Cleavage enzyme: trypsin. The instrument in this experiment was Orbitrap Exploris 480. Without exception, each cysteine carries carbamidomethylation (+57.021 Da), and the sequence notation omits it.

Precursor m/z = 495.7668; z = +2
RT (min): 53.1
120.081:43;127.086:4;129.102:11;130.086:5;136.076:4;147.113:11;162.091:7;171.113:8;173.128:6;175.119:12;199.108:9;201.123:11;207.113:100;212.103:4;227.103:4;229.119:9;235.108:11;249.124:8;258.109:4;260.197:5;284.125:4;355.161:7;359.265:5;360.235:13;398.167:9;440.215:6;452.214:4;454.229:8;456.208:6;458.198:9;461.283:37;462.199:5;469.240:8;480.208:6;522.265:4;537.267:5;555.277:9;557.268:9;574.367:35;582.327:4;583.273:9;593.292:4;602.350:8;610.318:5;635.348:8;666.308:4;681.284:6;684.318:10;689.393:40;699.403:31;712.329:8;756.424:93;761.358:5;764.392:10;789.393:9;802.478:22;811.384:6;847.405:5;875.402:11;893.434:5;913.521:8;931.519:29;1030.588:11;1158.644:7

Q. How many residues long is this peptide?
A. Its length is 9 residues.

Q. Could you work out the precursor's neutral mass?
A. The neutral mass is 989.519 Da, from (m/z − 1.00728) × 2.

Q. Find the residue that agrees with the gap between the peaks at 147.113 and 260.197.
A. The step is 113.084; leucine or isoleucine (L/I) has residue mass 113.084 and matches it.

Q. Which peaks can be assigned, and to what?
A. 120.081: imm(F), 129.102: y1-H2O, 130.086: y1-NH3, 147.113: y1, 207.113: a2, 235.108: b2, 260.197: y2, 359.265: y3, 398.167: internal GPNE, 440.215: internal PNEV, 602.350: y5, 699.403: y6, 756.424: y7

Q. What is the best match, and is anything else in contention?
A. SFGPNEVLK (99%)
Another precursor seems to contribute: TPEGAVELDLTGKR, 3+, precursor 495.94. Ions: 175.119: y1, 199.108: b2, 360.235: y3, 456.208: b5, 461.283: y4, 555.277: b6, 574.367: y5, 684.318: b7, 689.393: y6, 802.478: y7, 931.519: y8, 1030.588: y9, 1158.644: y11